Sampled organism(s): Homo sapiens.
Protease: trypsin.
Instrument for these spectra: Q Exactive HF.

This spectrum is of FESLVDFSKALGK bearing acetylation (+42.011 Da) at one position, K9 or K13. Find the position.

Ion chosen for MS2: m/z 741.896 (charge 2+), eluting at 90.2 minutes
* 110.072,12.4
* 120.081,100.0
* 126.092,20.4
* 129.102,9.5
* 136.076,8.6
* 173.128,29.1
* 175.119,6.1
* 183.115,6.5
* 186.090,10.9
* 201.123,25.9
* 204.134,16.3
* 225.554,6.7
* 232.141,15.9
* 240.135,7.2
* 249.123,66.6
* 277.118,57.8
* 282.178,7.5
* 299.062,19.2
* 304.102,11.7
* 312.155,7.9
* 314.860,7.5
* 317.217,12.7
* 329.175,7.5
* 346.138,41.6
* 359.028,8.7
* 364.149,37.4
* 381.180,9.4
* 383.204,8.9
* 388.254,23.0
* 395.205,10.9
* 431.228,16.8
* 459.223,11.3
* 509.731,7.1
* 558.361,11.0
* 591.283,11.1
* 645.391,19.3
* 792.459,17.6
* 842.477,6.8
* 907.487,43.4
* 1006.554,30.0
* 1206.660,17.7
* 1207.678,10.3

Fits K9, not K13: y2 at 204.134, y3 at 317.217 and y4 at 388.254. The answer is K9, corresponding to FESLVDFSK(ac)ALGK.

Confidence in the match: 0.99
Peak annotations:
m/z 204.134: y2
m/z 317.217: y3
m/z 388.254: y4
m/z 558.361: y5
m/z 645.391: y6
m/z 792.459: y7
m/z 907.487: y8
m/z 1006.554: y9
m/z 1206.660: y11
m/z 277.118: b2
m/z 364.149: b3
m/z 129.102: y1-18
m/z 346.138: b3-18
m/z 459.223: b4-18
m/z 249.123: a2
m/z 173.128: int. SL-28
m/z 201.123: int. SL
m/z 120.081: immonium F
m/z 126.092: immonium K(ac)-17